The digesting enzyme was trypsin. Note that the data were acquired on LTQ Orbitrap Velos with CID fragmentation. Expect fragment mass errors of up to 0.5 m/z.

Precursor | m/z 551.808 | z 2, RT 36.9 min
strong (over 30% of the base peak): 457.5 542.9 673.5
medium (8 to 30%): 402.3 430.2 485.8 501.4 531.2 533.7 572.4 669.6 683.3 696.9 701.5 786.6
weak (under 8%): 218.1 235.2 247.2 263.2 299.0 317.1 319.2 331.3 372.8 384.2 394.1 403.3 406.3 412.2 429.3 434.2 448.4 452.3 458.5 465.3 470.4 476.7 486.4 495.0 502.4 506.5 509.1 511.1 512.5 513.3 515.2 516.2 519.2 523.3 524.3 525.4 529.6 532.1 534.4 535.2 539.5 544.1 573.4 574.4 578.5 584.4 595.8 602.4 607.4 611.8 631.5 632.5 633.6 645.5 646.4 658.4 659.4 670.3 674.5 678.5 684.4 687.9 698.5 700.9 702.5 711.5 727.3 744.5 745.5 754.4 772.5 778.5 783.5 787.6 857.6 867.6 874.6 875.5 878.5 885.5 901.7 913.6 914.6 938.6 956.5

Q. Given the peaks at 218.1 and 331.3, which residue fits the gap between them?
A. The match is leucine or isoleucine (L/I): gap 113.2, residue mass 113.1.

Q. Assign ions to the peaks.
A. 218.1 [y2], 331.3 [y3], 402.3 [y4], 501.4 [y5], 572.4 [y6], 673.5 [y7], 786.6 [y8], 901.7 [y9], 317.1 [b4], 430.2 [b5], 531.2 [b6], 602.4 [b7], 701.5 [b8], 772.5 [b9], 885.5 [b10], 956.5 [b11], 485.8 [y10-H2O 2+], 412.2 [b5-H2O], 513.3 [b6-H2O], 584.4 [b7-H2O], 683.3 [b8-H2O], 867.6 [b10-H2O], 744.5 [a9], 857.6 [a10], 542.9 [p-H2O 2+], 403.3 [y4 isotope], 502.4 [y5 isotope], 532.1 [b6 isotope], 573.4 [y6 isotope], 674.5 [y7 isotope], 684.4 [b8-H2O isotope], 702.5 [b8 isotope], 787.6 [y8 isotope]

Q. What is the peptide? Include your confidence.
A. GGSDLTAVALAK (confidence 0.99)

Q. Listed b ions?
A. b4, b5, b6, b7, b8, b9, b10 and b11.

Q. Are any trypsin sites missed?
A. Zero.